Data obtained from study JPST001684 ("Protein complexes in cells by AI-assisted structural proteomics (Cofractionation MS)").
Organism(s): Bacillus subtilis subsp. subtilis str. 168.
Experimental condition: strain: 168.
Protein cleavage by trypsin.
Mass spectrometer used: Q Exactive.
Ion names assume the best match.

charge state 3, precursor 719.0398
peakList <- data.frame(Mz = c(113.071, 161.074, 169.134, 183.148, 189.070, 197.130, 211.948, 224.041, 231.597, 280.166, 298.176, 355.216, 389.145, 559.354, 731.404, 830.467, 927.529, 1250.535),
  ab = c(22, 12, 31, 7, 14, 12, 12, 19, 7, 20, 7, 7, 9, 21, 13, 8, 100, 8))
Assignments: 559.354 [y5], 731.404 [y7 +GD], 830.467 [y8 +V], 927.529 [y9 +P], 189.070 [b2 +GM], 389.145 [b4 +EA], 161.074 [a2], 169.134 [int. VP-CO], 197.130 [int. VP], 280.166 [int. PIS-H2O], 298.176 [int. PIS]
What it could be: {"GMEAVDTGAPISVPVGDVTLGR[+14.0157]": "30%", "GMEAVDTGAPISVPVGD[+14.0157]VTLGR": "5%"}
Observed mass: 2154.098 Da